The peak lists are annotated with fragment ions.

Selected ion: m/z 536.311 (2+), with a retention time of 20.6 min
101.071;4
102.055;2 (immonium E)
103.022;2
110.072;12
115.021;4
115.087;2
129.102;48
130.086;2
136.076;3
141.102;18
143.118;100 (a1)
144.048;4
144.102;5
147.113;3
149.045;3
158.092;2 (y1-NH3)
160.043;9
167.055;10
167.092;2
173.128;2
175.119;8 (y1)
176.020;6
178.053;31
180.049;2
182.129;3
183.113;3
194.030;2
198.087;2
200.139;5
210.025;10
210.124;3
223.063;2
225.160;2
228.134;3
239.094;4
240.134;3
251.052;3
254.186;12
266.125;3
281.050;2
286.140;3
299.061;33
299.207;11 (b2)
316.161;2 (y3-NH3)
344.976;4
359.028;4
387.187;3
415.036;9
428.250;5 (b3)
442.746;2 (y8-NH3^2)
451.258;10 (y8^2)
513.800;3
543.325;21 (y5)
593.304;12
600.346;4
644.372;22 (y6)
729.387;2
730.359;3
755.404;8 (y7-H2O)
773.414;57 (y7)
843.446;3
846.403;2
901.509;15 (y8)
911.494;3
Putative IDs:
  [Carbamidomethyl]-LKETPITGR [very likely]
PTMs: carbamidomethylation on the N-terminus; Molecular formula: C46H82N14O15; Calculated mass: 1070.6084 Da; Stretches of unproven order: P5-G8

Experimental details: The sample analysed here came from Macrostomum lignano. Sample details: strain: DV1; material: adhesive footprints. The peptides come from proteins digested with trypsin. Note that the data were acquired on Q Exactive with HCD fragmentation.